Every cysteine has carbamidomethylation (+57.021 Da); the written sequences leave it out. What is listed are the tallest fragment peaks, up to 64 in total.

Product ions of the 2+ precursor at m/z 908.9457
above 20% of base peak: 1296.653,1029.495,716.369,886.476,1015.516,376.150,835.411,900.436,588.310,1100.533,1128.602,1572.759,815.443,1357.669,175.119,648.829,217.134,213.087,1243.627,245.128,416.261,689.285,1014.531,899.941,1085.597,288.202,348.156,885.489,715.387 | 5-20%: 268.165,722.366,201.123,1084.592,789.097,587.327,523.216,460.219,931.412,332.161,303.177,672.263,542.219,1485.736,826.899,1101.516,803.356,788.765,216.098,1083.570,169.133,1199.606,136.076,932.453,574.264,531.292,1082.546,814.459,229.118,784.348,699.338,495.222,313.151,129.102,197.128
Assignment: FPSQNDLEAVQGN[+0.9840]IQR
Chance of being right: 95%
Chemical formula: C77H121N23O28; Theoretical neutral mass: 1815.8751 Da; Mass error: +0.9 ppm; Explained intensity: 57%; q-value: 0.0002; Measured neutral mass: 1815.877 Da; Residues the ladder does not order: none
Explained peaks: {"y1": 175.12, "internal DL-28": 201.12, "internal SQ": 216.10, "a2": 217.13, "internal DL": 229.12, "b2": 245.13, "y2": 303.18, "internal PSQ": 313.15, "b3": 332.16, "y3": 416.26, "b4": 460.22, "y4": 531.29, "internal PSQND": 542.22, "b5": 574.26, "y5": 588.31, "b6-17": 672.26, "b6": 689.29, "y6-17": 699.34, "y6": 716.37, "y7": 815.44, "y15-17^2+": 826.90, "y15^2+": 835.41, "y8": 886.48, "precursor-18^2+": 899.94, "precursor-17^2+": 900.44, "b8": 931.41, "y9": 1015.52, "b10": 1101.52, "y10": 1128.60, "y11": 1243.63, "y12": 1357.67, "y13": 1485.74, "y14": 1572.76}

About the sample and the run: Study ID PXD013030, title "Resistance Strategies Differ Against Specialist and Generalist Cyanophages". Enzymatic digestion was performed using trypsin. Precursors were fragmented using HCD; instrument: Q Exactive.